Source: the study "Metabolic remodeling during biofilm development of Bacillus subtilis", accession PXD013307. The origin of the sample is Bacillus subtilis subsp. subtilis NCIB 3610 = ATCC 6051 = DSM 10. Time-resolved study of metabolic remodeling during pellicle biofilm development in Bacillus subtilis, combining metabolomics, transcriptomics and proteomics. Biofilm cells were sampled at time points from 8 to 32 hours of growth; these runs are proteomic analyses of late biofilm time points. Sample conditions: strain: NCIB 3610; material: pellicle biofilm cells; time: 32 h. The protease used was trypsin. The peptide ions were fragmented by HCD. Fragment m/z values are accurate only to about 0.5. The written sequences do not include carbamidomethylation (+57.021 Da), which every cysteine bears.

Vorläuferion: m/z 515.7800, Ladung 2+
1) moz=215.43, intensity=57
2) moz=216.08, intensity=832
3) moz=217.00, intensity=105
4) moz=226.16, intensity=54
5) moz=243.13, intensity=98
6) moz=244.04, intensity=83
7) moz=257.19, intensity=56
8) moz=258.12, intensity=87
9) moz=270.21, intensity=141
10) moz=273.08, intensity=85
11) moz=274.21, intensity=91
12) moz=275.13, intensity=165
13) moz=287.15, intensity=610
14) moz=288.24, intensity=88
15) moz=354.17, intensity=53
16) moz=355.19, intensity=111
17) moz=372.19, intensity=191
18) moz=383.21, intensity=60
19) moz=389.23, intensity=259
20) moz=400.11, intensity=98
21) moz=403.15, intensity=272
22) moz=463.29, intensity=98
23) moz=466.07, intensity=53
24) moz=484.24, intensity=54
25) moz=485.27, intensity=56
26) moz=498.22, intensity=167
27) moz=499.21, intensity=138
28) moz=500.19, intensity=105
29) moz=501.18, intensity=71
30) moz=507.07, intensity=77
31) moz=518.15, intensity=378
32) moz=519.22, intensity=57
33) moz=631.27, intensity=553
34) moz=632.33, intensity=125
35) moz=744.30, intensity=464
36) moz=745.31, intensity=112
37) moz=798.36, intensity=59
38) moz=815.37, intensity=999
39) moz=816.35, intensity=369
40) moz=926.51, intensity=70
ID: SQALIENQK [very high]
Formula: C43H75N13O16; Calculated monoisotopic mass: 1029.5455 Da; Precursor mass error: -0.0 ppm; Share of listed intensity explained: 75%; Cleavages seen: 6 of 8; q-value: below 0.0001; Organism: Bacillus subtilis; Precursor neutral mass: 1029.545 Da
Matched peaks:
* 216.08 = b2
* 257.19 = y2-H2O
* 258.12 = y2-NH3
* 275.13 = y2
* 287.15 = b3
* 372.19 = a4 or y3-NH3
* 383.21 = b4-NH3
* 389.23 = y3
* 400.11 = b4
* 463.29 = y8-H2O²⁺
* 485.27 = a5
* 518.15 = y4
* 519.22 = y4+i
* 631.27 = y5
* 632.33 = y5+i
* 744.30 = y6
* 745.31 = y6+i
* 798.36 = y7-NH3
* 815.37 = y7
* 816.35 = y7+i
* 926.51 = y8-NH3